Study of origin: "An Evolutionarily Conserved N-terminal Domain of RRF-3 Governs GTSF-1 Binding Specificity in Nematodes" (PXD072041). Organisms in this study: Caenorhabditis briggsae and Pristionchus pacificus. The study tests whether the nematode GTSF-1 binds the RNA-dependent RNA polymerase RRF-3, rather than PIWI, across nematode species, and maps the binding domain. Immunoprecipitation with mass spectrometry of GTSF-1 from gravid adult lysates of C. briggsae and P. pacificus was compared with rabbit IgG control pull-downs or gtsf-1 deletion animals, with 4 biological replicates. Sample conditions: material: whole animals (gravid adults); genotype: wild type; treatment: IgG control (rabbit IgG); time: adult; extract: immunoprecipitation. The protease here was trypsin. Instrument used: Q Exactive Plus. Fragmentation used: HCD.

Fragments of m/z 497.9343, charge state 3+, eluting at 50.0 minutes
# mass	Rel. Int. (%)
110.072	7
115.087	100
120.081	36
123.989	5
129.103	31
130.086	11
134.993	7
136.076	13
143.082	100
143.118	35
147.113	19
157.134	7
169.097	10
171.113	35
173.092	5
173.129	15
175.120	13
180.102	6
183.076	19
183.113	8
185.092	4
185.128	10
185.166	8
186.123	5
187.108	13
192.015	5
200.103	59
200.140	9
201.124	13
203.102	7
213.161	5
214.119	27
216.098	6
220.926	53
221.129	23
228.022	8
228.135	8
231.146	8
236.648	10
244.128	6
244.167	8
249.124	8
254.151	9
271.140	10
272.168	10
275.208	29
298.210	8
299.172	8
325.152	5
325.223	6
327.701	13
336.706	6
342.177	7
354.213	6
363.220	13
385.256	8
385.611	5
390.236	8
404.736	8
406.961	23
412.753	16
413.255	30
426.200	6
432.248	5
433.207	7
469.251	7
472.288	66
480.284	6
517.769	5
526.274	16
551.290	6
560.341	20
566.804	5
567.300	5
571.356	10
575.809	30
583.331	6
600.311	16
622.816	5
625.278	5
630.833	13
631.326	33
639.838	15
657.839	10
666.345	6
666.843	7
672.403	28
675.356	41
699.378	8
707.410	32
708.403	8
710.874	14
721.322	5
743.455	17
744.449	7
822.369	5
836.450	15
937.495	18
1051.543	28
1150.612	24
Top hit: AAAQVNTEFGLDKK
Confidence: confident, 99%
Elemental formula: C65H106N18O22
Theoretical neutral mass: 1490.7729 Da
Intensity explained: 58%
Backbone bonds with an ion: 12 of 13
Measured neutral mass: 1490.781 Da
Stretches of unproven order: G10-L11
Ions assigned: [(147.11, "y1"), (275.21, "y2"), (390.24, "y3"), (560.34, "y5"), (707.41, "y6"), (354.21, "y6++"), (836.45, "y7"), (937.50, "y8"), (469.25, "y8++"), (1051.54, "y9"), (526.27, "y9++"), (1150.61, "y10"), (575.81, "y10++"), (639.84, "y11++"), (675.36, "y12++"), (710.87, "y13++"), (143.08, "b2"), (214.12, "b3"), (342.18, "b4"), (129.10, "y1-H2O"), (130.09, "y1-NH3"), (187.11, "y3-NH3++"), (566.80, "y10-H2O++"), (567.30, "y10-NH3++"), (630.83, "y11-H2O++"), (631.33, "y11-NH3++"), (666.35, "y12-H2O++"), (666.84, "y12-NH3++"), (325.15, "b4-NH3"), (115.09, "a2"), (186.12, "a3"), (143.12, "int. GL-CO"), (171.11, "int. GL"), (200.10, "int. AQ"), (200.14, "int. QV-CO"), (216.10, "int. NT"), (228.14, "int. QV"), (244.13, "int. DK"), (271.14, "int. AAQ"), (299.17, "int. AQV"), (433.21, "int. FGLD"), (120.08, "immonium F")]